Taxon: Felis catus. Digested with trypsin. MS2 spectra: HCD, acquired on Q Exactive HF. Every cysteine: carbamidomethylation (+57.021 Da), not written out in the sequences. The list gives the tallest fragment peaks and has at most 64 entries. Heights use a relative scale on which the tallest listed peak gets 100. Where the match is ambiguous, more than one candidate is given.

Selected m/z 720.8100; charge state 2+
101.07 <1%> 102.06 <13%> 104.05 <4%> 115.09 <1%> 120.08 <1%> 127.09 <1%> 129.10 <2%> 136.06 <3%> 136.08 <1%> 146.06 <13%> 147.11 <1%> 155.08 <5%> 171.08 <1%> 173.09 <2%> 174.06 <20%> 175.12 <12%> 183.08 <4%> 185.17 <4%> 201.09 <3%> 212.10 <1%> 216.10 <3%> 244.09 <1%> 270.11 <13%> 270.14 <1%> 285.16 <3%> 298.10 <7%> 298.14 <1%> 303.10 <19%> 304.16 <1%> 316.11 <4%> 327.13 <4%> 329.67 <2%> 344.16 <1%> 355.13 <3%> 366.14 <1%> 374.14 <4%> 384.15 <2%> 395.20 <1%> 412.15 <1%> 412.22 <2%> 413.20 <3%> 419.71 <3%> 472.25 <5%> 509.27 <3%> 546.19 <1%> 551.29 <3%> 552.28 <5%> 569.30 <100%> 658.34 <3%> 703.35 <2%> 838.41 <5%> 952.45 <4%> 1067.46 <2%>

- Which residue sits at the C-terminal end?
  R = arginine.

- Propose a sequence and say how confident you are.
  [+42.0106]-MEADGGPGDPPAER
Probability correct: 0.99

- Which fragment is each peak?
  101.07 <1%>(unassigned) 102.06 <13%>(Imm-E) 104.05 <4%>(Imm-M) 115.09 <1%>(unassigned) 120.08 <1%>(unassigned) 127.09 <1%>(int(GP-CO)) 129.10 <2%>(unassigned) 136.06 <3%>(unassigned) 136.08 <1%>(unassigned) 146.06 <13%>(a1) 147.11 <1%>(unassigned) 155.08 <5%>(int(GP)) 171.08 <1%>(unassigned) 173.09 <2%>(int(EA-CO)) 174.06 <20%>(b1) 175.12 <12%>(y1) 183.08 <4%>(int(EA-H2O)) 185.17 <4%>(unassigned) 201.09 <3%>(int(EA)) 212.10 <1%>(int(GGP)) 216.10 <3%>(unassigned) 244.09 <1%>(int(ADG)) 270.11 <13%>(int(PGD)) 270.14 <1%>(unassigned) 285.16 <3%>(unassigned) 298.10 <7%>(int(EAD-H2O)) 298.14 <1%>(int(PAE)) 303.10 <19%>(b2) 304.16 <1%>(y2) 316.11 <4%>(int(EAD)) 327.13 <4%>(int(DGGP)) 329.67 <2%>(unassigned) 344.16 <1%>(unassigned) 355.13 <3%>(unassigned) 366.14 <1%>(unassigned) 374.14 <4%>(b3) 384.15 <2%>(unassigned) 395.20 <1%>(int(PPAE)) 412.15 <1%>(unassigned) 412.22 <2%>(unassigned) 413.20 <3%>(unassigned) 419.71 <3%>(y8 2+) 472.25 <5%>(y4) 509.27 <3%>(unassigned) 546.19 <1%>(b5) 551.29 <3%>(y5-H2O) 552.28 <5%>(y5-NH3) 569.30 <100%>(y5) 658.34 <3%>(unassigned) 703.35 <2%>(unassigned) 838.41 <5%>(y8) 952.45 <4%>(y10) 1067.46 <2%>(unassigned)

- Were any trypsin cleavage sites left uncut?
  None present.